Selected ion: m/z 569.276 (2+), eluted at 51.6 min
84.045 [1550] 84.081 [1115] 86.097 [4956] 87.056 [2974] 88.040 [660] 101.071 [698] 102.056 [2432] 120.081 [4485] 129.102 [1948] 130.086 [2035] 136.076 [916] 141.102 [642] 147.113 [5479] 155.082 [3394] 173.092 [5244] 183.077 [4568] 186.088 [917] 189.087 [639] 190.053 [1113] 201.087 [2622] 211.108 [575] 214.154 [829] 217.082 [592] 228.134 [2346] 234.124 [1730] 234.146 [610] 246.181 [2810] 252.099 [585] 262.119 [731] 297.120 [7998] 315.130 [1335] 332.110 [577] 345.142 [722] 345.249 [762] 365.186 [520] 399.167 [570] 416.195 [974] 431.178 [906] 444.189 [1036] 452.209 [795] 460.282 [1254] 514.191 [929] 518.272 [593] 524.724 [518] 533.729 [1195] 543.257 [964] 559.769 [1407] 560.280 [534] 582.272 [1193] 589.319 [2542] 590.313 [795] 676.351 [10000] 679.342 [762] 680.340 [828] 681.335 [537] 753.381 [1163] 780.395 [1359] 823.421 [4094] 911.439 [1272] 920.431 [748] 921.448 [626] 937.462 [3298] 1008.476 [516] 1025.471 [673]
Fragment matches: y1 +K (147.113), y2 +V (246.181), y3 +V (345.249), y5 +ED (589.319), y6 +S (676.351), y7 +F (823.421), y8 +N (937.462), b2 +EA (201.087), b3 +N (315.130), y1-18 (129.102), y1-17 (130.086), y8-17 (920.431), b2-18 (183.077), b3-18 (297.120), b4-18 (444.189), a1 (102.056), a2 (173.092), internal-AN (186.088), internal-SE-28 (189.087), internal-SE (217.082), internal-NF-28 (234.124), internal-NF (262.119), internal-SED (332.110), internal-SEDV (431.178), imm E-18 (84.045), imm K-17 (84.081), imm N (87.056), imm D (88.040), imm F (120.081)
ID: EANFSEDVVK
Confidence: 0.99
Alternatives: nothing close
Modifications: none
Share of listed intensity explained: 67%
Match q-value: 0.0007
Taxon: Pristionchus pacificus
Observed mass: 1136.537 Da
Order taken from the database: E1-A2, E6-D7

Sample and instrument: Species in the dataset: Caenorhabditis briggsae and Pristionchus pacificus. enzyme=trypsin. MS/MS on Q Exactive Plus, fragmentation by HCD.